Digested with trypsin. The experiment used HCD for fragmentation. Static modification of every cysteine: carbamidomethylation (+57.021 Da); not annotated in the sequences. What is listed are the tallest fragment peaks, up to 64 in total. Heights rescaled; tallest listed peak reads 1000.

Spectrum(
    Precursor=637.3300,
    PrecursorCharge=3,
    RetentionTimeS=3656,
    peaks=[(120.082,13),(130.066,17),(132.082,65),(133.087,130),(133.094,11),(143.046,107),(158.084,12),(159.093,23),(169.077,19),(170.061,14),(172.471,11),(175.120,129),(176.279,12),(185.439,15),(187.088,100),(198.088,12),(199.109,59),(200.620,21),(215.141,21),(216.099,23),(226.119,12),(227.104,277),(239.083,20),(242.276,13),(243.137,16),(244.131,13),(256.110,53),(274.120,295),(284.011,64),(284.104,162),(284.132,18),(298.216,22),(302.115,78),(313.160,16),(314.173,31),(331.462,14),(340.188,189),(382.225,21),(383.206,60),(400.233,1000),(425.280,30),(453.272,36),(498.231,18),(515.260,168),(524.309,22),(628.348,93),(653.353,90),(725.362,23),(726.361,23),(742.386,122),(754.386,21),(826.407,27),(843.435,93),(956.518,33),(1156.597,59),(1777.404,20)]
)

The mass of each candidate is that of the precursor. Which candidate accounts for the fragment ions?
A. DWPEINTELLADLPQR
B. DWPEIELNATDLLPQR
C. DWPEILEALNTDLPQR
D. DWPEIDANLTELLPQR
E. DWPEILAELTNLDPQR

The peptide is DWPEILAELTNLDPQR (E). Matching the b and y ions to the spectrum gives 5 for A, 4 for B, 9 for C, 4 for D and 11 for E.

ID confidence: 98%
Marked peaks: imm(W) 159.093, y1 175.120, internal TN-H2O 198.088, internal PE-CO 199.109, y3++ 200.620, internal LT 215.141, internal TN 216.099, internal PQ 226.119, internal PE 227.104, internal EI 243.137, a2 274.120, b2-H2O 284.104, internal ILA 298.216, b2 302.115, internal LAE 314.173, internal PEI 340.188, y3-H2O 382.225, y3-NH3 383.206, y3 400.233, internal PEIL 453.272, y4-NH3 498.231, y4 515.260, internal PEILA 524.309, y5 628.348, internal PEILAE 653.353, y6-NH3 725.362, y6 742.386, b6 754.386, y7-NH3 826.407, y7 843.435, y8 956.518, y10 1156.597